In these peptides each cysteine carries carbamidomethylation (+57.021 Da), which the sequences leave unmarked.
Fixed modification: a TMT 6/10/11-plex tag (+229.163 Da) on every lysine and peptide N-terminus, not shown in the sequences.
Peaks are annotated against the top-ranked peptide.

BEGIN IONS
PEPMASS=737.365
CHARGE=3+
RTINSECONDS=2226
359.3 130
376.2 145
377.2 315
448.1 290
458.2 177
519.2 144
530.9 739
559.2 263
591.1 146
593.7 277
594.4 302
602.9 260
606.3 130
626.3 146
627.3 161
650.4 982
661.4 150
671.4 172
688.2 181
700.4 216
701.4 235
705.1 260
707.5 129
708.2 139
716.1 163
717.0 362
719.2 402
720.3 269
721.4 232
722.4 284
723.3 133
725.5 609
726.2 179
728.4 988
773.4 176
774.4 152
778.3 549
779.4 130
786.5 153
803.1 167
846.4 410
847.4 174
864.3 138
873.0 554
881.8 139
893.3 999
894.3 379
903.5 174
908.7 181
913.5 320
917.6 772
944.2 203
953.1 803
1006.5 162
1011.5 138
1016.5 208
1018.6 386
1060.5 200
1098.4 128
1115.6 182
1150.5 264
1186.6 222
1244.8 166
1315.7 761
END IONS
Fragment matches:
y3 +AMR: 377.2
y4 +A: 448.1
y5 +A: 519.2
y6 +S: 606.3
y8 +GD: 778.3
y9 +D: 893.3
y10 +I: 1006.5
y12 +GS: 1150.5
b7: 913.5
b8 +F: 1060.5
b8++: 530.9
b10++ +GS: 602.9
b12++ +ID: 717.0
b14++ +GD: 803.1
b15++ +S: 846.4
b17++ +AA: 917.6
b18++ +A: 953.1
b19++ +M: 1018.6
b10-H2O: 1186.6
b11-H2O++: 650.4
b16-H2O++: 873.0
y8 iso1: 779.4
y9 iso1: 894.3
ID: LVDGQGNFGSIDGDSAAAMR (confidence 99%)
Calculated monoisotopic mass: 2209.0636 Da | Matched intensity: 50% | Backbone bonds with an ion: 11 of 19 | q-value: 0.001 | Residues the ladder does not order: L1-N7, G9-S10, G13-D14

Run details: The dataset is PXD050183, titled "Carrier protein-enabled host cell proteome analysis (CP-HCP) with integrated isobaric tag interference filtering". Material from Escherichia coli was analysed. The sample: strain: DH5-alpha; material: cell lysate digest; medium: LB broth. Cleaved with trypsin. Instrument and fragmentation method: Orbitrap Fusion, CID. Fragment tolerance: 0.5 m/z.